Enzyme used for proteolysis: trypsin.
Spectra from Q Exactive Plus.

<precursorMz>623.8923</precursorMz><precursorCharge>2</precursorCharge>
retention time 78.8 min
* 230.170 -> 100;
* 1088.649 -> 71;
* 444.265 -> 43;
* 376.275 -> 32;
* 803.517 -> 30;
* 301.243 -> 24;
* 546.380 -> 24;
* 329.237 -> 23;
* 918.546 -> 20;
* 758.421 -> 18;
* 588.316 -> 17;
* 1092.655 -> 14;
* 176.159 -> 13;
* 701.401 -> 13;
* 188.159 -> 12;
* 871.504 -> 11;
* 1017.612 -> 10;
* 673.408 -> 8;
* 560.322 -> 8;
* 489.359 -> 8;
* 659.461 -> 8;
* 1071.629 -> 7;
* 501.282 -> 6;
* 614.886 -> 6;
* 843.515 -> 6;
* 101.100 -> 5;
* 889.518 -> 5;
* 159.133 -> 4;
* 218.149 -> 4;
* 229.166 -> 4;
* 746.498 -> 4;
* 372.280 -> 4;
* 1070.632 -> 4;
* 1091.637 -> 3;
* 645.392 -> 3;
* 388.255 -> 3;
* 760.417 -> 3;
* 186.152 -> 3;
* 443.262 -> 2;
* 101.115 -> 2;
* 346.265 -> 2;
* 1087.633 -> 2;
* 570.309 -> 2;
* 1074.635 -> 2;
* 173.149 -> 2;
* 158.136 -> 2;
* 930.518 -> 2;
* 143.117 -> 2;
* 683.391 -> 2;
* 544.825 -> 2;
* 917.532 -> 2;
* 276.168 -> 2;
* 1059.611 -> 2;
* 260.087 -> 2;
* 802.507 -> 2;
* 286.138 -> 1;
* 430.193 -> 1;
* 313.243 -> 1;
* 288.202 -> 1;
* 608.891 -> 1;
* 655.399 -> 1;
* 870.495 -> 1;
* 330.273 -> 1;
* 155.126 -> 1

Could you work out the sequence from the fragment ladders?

The 2+ precursor ion, m/z 623.8923, has neutral mass 1245.770 Da.

y series read C-terminus first; origin at water plus a proton (19.018):
y1 376.275: +357.257 = K(+229.16)
y2 489.359: +113.084 = L/I
y3 546.380: +57.021 = G
y4 659.461: +113.081 = L/I
y5 746.498: +87.037 = S
y6 803.517: +57.019 = G
y7 918.546: +115.029 = D
Remaining mass between the last y ion and MH+: 328.23 = V with the terminal +229.16

b ladder from the N-terminus, baseline proton = 1.007:
b1 329.237: +328.230 = V with the terminal +229.16
b2 444.265: +115.028 = D
b3 501.282: +57.017 = G
b4 588.316: +87.034 = S
b5 701.401: +113.085 = L/I
b6 758.421: +57.020 = G
b7 871.504: +113.083 = L/I
From the end of the b ladder to the whole peptide (MH+, less water): 357.26 = K(+229.16)

Record: peptide [+229.1629]-VDGSLGLK[+229.1629], matched; mass 1245.770 Da, calculated. Caveat: nothing in these steps tells L from I.

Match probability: 0.99
Interpreted peaks: cleaved tag 230.170, b2+ 444.265, y1+ 376.275, y6+ 803.517, a1+ 301.243, y3+ 546.380, b1+ 329.237, y7+ 918.546, b6+ 758.421, b4+ 588.316, b5+ 701.401, b7+ 871.504, a5+ 673.408, a4+ 560.322, y2+ 489.359, y4+ 659.461, b3+ 501.282, p-H2O++ 614.886, a7+ 843.515, y5+ 746.498, b4-H2O+ 570.309, b5-H2O+ 683.391, DGS internal 260.087